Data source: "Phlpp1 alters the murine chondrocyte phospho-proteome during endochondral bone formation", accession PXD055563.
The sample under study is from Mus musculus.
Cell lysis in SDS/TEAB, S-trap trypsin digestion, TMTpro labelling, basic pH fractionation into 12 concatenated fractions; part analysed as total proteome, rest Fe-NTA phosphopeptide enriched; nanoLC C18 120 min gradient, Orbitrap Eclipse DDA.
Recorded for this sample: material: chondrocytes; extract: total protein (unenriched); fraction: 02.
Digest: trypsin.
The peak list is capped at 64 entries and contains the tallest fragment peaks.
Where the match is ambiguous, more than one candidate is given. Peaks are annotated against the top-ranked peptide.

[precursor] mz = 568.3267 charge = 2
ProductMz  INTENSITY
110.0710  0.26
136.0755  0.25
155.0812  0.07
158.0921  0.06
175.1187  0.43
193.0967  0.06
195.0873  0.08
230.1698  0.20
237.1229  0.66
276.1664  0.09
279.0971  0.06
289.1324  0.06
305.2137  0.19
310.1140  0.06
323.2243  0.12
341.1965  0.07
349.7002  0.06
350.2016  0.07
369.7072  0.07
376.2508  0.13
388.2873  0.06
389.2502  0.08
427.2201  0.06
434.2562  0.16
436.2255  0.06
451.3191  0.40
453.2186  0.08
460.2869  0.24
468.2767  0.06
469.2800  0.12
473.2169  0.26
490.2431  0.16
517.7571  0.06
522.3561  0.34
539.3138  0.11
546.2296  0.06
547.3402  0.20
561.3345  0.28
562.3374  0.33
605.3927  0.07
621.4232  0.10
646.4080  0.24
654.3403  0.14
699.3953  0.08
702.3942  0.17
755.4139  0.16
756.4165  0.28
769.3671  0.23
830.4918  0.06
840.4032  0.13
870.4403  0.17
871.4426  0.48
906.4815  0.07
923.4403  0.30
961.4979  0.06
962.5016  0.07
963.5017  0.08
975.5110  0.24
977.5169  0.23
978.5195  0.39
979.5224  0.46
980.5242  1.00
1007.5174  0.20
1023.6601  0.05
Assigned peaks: y(1) (175.12), y(4) (490.24), y(6) (702.39), b(1) (434.26), b(2) (547.34), b(3) (646.41), b(5) (830.49), y(1)-NH3 (158.09), y(2)-NH3 (289.13), y(4)-NH3 (473.22), cleaved tag (305.21)
Ranked matches:
- [TMTpro]-EIVPSMR, probability 95%
Theoretical neutral mass: 1134.6392 Da
Explained intensity: 17%
Protein match: G1/S-specific cyclin-D1 (Ccnd1, P25322)
Protein's organism: Mus musculus
Residues the ladder does not order: P4-S5